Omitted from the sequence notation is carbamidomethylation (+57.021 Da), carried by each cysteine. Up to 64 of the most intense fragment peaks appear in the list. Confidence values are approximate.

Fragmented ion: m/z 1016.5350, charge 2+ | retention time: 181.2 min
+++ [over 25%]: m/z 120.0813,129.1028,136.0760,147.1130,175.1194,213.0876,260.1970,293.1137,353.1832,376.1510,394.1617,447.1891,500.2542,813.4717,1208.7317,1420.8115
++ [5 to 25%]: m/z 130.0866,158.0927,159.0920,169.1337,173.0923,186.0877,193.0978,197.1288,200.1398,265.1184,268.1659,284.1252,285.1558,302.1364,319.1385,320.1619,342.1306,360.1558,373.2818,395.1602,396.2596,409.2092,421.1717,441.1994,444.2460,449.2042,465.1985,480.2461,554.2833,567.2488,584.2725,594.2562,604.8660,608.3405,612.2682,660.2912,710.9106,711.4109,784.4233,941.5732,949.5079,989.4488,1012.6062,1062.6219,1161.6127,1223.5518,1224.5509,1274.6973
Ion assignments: 147.11 = y1 +K, 260.20 = y2 +L, 373.28 = y3 +I, 813.47 = y7, 941.57 = y8 +K, 1012.61 = y9 +A, 1208.73 = y11 +PV, 604.87 = y11++, 1420.81 = y13 +PD, 710.91 = y13++, 293.11 = b2 +YE, 394.16 = b3 +T, 465.20 = b4 +A, 612.27 = b5 +F, 129.10 = y1-H2O, 130.09 = y1-NH3, 376.15 = b3-H2O, 447.19 = b4-H2O, 594.26 = b5-H2O, 265.12 = a2, 584.27 = a5, 169.13 = int(PV-CO), 173.09 = int(TA), 197.13 = int(PV), 200.14 = int(AK), 213.09 = int(PD), 268.17 = int(PVA), 284.13 = int(ETA-H2O), 302.14 = int(ETA), 320.16 = int(TAF), 342.13 = int(PDE), 360.16 = int(FPD), 396.26 = int(PVAK), 409.21 = int(PDPV), 441.20 = int(PDEV), 449.20 = int(ETAF), 480.25 = int(PDPVA), 554.28 = int(PDEVI), 608.34 = int(PDPVAK), 120.08 = imm F, 136.08 = imm Y, 711.41 = y13++ isotope
Suggested sequence: YETAFPDPVAKPDEVILK
Estimated probability: 99%
Close rivals: none in contention
Precursor error: -0.5 ppm
Explained intensity: 78%
Cleavages seen: 11 of 17
Observed mass: 2031.055 Da
Another precursor seems to contribute: EAGYDGTLSFTLDCPNNR (2+), giving 175.12 = y1, 421.17 = b4, 660.29 = y5, 989.45 = y8, 1223.55 = y10

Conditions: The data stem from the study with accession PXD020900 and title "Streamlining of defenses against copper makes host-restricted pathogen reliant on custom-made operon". Species sampled: Bordetella bronchiseptica. Sample conditions: material: cells; medium: Stainer-Scholte medium. The enzyme used for digestion was trypsin. Note that the instrument was Q Exactive.